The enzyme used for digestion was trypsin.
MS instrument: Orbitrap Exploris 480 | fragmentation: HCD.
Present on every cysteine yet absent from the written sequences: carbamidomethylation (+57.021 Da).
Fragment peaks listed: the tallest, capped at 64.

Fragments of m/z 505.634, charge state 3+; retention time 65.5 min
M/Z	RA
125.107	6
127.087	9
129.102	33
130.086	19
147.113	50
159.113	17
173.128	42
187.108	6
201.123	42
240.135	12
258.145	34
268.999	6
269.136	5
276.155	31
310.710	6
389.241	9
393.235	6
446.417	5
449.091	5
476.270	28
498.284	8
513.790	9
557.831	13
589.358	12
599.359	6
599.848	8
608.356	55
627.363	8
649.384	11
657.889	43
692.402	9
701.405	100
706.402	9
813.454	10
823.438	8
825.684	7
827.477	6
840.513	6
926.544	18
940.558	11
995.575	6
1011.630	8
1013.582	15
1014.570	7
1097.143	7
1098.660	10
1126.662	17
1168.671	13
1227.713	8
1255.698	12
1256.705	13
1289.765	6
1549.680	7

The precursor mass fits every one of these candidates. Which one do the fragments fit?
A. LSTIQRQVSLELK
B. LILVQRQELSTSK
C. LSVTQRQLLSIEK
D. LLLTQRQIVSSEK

Choice C, LSVTQRQLLSIEK.

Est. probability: 99%
Peak annotations:
129.102,y1-H2O
130.086,y1-NH3
147.113,y1
159.113,int SV-CO
173.128,a2
187.108,int SV
201.123,b2
258.145,y2-H2O
276.155,y2
389.241,y3
476.270,y4
557.831,y9^2
589.358,y5
599.848,y10-NH3^2
608.356,y10^2
657.889,y11^2
692.402,y12-H2O^2
701.405,y12^2
813.454,b7
926.544,b8
1098.660,a10
1126.662,b10